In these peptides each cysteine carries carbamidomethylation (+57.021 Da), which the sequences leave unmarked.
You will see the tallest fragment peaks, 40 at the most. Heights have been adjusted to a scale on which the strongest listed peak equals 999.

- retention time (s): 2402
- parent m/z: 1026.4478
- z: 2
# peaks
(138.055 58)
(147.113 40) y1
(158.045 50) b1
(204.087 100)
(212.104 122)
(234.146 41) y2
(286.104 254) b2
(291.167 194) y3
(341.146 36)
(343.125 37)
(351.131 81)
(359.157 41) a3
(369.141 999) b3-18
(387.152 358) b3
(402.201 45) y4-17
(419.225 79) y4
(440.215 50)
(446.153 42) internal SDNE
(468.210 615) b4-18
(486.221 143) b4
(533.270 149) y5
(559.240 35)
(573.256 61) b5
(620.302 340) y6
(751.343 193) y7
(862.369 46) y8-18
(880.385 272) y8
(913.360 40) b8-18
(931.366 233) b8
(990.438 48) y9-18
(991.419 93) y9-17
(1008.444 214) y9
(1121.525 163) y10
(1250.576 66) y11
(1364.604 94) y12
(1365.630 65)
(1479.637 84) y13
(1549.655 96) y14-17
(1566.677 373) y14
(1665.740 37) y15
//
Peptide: [Acetyl]-DQTVSDNELQEMSNQGSK
How sure: 0.99
Molecular formula: C80H130N24O37S
Mass error: +3.0 ppm
Bonds covered: 17 of 17
Taxon: Homo sapiens
Precursor neutral mass: 2050.881 Da

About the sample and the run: This one is from Homo sapiens. Ion dissociation was performed by HCD.